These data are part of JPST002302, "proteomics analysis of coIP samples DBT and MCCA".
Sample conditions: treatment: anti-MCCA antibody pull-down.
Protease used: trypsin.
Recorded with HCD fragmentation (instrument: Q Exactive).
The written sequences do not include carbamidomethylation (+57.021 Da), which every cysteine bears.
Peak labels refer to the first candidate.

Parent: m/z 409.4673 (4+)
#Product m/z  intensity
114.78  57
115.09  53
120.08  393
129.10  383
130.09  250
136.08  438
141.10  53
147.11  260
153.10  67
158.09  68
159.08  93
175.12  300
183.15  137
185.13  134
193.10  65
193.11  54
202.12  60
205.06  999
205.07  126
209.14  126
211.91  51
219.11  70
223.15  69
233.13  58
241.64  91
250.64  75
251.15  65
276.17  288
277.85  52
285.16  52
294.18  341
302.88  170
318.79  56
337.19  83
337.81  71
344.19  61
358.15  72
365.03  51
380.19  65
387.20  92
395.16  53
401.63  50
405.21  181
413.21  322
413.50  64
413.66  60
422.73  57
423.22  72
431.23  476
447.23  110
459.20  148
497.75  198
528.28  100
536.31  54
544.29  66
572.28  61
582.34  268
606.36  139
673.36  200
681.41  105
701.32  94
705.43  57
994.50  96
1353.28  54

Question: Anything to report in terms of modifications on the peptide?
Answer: No modifications to list.

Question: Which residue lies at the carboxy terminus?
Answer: The residue is lysine (K).

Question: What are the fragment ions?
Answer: y1+ = 147.11, y2+ = 294.18, y3+ = 423.22, y4+ = 536.31, y5+ = 673.36, y5++ = 337.19, y7++ = 447.23, y8+ = 994.50, y8++ = 497.75, b4+ = 344.19, b5+ = 431.23, b6+ = 528.28, y1-H2O+ = 129.10, y1-NH3+ = 130.09, b5-H2O+ = 413.21, precursor-NH3++++ = 405.21, GYH internal = 358.15, HIE internal = 380.19, TGYH internal = 459.20, immonium F = 120.08, immonium Y = 136.08

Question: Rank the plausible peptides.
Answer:
1) KTGGSPITGYHIEFK (99%)

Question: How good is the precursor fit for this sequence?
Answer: Theoretical m/z 409.4689; mass error -3.9 ppm.

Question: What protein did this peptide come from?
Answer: Titin (Ttn, A2ASS6), residues 21990 to 22004.